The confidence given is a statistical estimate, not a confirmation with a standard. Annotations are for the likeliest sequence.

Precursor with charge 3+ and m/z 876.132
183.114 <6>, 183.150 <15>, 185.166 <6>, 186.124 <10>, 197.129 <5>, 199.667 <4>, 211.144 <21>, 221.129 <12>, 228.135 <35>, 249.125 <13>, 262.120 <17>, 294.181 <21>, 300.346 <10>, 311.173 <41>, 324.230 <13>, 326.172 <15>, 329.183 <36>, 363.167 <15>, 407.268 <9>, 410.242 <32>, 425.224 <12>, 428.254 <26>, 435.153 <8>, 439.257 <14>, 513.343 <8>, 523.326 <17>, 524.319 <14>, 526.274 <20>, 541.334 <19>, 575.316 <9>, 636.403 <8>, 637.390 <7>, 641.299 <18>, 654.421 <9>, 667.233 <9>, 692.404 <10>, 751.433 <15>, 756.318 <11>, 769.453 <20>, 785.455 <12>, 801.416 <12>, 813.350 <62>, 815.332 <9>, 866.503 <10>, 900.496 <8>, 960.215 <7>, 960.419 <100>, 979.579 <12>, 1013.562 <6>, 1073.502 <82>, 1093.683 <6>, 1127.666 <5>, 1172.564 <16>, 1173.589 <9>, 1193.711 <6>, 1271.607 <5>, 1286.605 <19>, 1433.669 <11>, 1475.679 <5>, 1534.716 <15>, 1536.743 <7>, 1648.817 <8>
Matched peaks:
y(2) +FK: 294.18
y(3) +M: 425.22
y(4) +T: 526.27
y(5) +D: 641.30
y(6) +D: 756.32
y(7) +G: 813.35
y(8) +F: 960.42
y(9) +I: 1073.50
y(10) +V: 1172.56
y(11) +N: 1286.61
y(12) +F: 1433.67
y(13) +T: 1534.72
b(2) +LN: 228.14
b(3) +T: 329.18
b(4) +V: 428.25
b(5) +I: 541.33
b(6) +L: 654.42
b(7) +D: 769.45
b(8) +P: 866.50
b(9) +I: 979.58
b(11) +IT: 1193.71
b(3)-H2O: 311.17
b(4)-H2O: 410.24
b(5)-H2O: 523.33
b(6)-H2O: 636.40
b(6)-NH3: 637.39
b(7)-H2O: 751.43
a(5): 513.34
internal-PI-CO: 183.15
internal-PI: 211.14
internal-TF-CO: 221.13
internal-TF: 249.13
internal-FN: 262.12
internal-PII: 324.23
internal-LDP: 326.17
internal-TFN: 363.17
internal-FGDD: 435.15
internal-ILDP: 439.26
Possible sequences:
  LNTVILDPIITFNVIFGDDTMFK (99%)
Modifications: none; Protein match: Mature parasite-infected erythrocyte surface antigen (PF3D7_0500800, Q8I492); Residues the ladder does not order: L1-N2, F22-K23

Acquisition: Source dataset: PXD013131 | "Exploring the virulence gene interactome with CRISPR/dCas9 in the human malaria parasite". In terms of species, the sample is from Plasmodium falciparum 3D7. The sample: strain: 3D7. The peptides come from proteins digested with trypsin. The measurements used Q Exactive HF-X as the mass spectrometer and HCD for fragmentation.